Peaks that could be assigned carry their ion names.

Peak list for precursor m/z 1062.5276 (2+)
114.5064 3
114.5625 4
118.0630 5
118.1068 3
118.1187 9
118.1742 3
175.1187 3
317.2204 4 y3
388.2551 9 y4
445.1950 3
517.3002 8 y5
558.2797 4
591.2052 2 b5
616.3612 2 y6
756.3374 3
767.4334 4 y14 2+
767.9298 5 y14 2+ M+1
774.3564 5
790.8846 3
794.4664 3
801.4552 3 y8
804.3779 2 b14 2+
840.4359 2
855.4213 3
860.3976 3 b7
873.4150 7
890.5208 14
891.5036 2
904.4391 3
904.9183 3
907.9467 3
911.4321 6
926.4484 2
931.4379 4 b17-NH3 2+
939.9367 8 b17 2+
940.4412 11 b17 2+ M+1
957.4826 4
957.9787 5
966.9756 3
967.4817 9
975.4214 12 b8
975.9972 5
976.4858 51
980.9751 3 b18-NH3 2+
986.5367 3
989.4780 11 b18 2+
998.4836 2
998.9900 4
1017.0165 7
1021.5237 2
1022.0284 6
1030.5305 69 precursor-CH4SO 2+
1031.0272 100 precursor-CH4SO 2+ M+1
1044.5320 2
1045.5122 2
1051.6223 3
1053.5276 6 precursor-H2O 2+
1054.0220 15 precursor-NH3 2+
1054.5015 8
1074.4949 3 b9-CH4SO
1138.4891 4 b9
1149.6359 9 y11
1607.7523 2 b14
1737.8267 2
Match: M(+15.99)QAEDRIDYGKNAVEAAVK
Match probability: 99%
Modifications: oxidation on M1 | Elemental formula: C89H146N26O32S | Calculated mass: 2123.0317 Da | Precursor error: +4.2 ppm | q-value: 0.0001 | From protein: 6,7-dimethyl-8-ribityllumazine synthase (ribH, P61730) | Location: 110-128 | Organism: Methanococcus maripaludis | Observed mass: 2123.041 Da

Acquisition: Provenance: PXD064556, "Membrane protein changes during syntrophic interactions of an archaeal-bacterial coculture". Species in the dataset: Nitratidesulfovibrio vulgaris str. Hildenborough and Methanococcus maripaludis S2. Stationary-phase cells pelleted, washed, sonicated in Tris; 100 µg protein reduced, alkylated and trypsin-digested by protein aggregation capture; peptides analysed by EASY nanoLC1000 with Orbitrap Exploris 480 MS/MS, label-free. Sample details: treatment: monoculture; material: whole cells; medium: CCMA medium, anaerobic, 37 °C; time: stationary phase. The peptides result from digestion with trypsin. Run on Orbitrap Exploris 480, fragmented with HCD.